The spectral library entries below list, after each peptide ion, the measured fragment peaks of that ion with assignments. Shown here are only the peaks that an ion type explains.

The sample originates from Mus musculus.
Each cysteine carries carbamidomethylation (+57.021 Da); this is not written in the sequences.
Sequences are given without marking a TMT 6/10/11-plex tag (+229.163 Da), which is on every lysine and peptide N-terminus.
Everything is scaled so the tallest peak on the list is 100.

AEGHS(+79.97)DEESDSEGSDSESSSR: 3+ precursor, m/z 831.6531
110.072;33 [immonium H]  157.061;8 [internal SS-H2O]
158.093;8 [y1-NH3]  175.072;7 [internal SS]
175.120;17 [y1]  199.072;10 [internal ES-H2O]
203.067;10 [internal SD]  217.083;13 [internal ES]
230.171;36 [whole tag]  245.125;7 [y2-NH3]
301.208;9 [b1]  312.670;15 [b4++]
347.180;16 [b5-H3PO4++]  402.256;7 [a2]
404.694;100 [b6-H3PO4++]  430.251;30 [b2]
436.216;25 [y4]  453.683;18 [b6++]
469.216;39 [b7-H3PO4++]  487.273;53 [b3]
533.737;20 [b8-H3PO4++]  577.253;7 [b9-H3PO4++]
596.337;15 [a4]  624.333;15 [b4]
634.768;9 [b10-H3PO4++]  652.292;52 [y6]
767.320;12 [y7]  808.382;15 [b6-H3PO4]
854.352;11 [y8]  911.374;37 [y9]
1022.406;8 [y10-H2O]  1040.416;10 [y10]
1127.449;25 [y11]  1242.476;7 [y12]
1329.508;10 [y13]
P(correct): 99%

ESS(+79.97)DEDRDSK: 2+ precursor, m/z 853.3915
230.171;100 [whole tag]  331.218;17 [a1]
359.213;27 [b1]  376.276;29 [y1]
418.251;5 [a2]  446.245;9 [b2]
463.309;36 [y2]  489.757;9 [y6++]
515.270;5 [b3-H3PO4]  578.339;9 [y3]
625.300;5 [y9-H3PO4++]  630.295;10 [b4-H3PO4]
717.409;7 [y4-NH3]  734.438;17 [y4]
804.402;31 [parent-H3PO4++]  849.464;8 [y5]
874.368;7 [b6-H3PO4]  978.506;14 [y6]
P(correct): 95%

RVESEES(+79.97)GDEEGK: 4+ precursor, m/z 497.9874
217.153;6 [y2++]  230.171;27 [whole tag]
245.077;3 [internal DE]  272.669;3 [y3-H2O++]
307.695;7 [b3++]  351.212;4 [b4++]
376.277;39 [y1]  415.733;19 [b5++]
433.298;100 [y2]  468.315;3 [b2-NH3]
480.255;7 [b6++]  514.765;11 [b7-H3PO4++]
543.276;22 [b8-H3PO4++]  544.331;15 [y3-H2O]
562.341;20 [y3]  597.357;7 [b3-NH3]
600.790;93 [b9-H3PO4++]  614.384;3 [b3]
665.312;10 [b10-H3PO4++]  673.375;3 [y4-H2O]
684.390;5 [b4-NH3]  691.384;3 [y4]
802.465;3 [a5]  813.433;7 [b5-NH3]
830.460;4 [b5]  1200.572;3 [b9-H3PO4]
P(correct): 99%

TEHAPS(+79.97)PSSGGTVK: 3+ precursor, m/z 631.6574
110.072;23 [immonium H]  157.098;7 [internal PS-CO]
167.082;41 [internal PS-H2O]  185.093;8 [internal PS]
201.124;5 [internal TV]  230.171;57 [whole tag]
265.059;8 [internal PS(+79.97)]  299.164;46 [b3++]
331.219;11 [b1]  334.683;15 [b4++]
376.277;76 [y1]  417.720;25 [b6-H3PO4++]
432.266;10 [a2]  460.261;74 [b2]
475.345;28 [y2]  569.326;36 [a3]
576.393;15 [y3]  597.321;100 [b3]
633.415;21 [y4]  640.363;26 [a4]
668.358;78 [b4]  690.437;41 [y5]
759.458;7 [y6-H2O]  777.469;39 [y6]
834.433;11 [b6-H3PO4]  846.490;6 [y7-H2O]
864.501;27 [y7]  961.555;14 [y8]
P(correct): 99%

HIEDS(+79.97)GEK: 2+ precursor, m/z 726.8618
110.072;29 [immonium H]  230.171;100 [whole tag]
339.235;12 [a1]  367.230;35 [b1]
376.277;46 [y1]  480.315;14 [b2]
562.342;9 [y3]  609.358;12 [b3]
631.364;12 [y4-H3PO4]  677.874;24 [parent-H3PO4++]
724.385;15 [b4]  746.391;6 [y5-H3PO4]
875.433;12 [y6-H3PO4]  988.517;9 [y7-H3PO4]
P(correct): 99%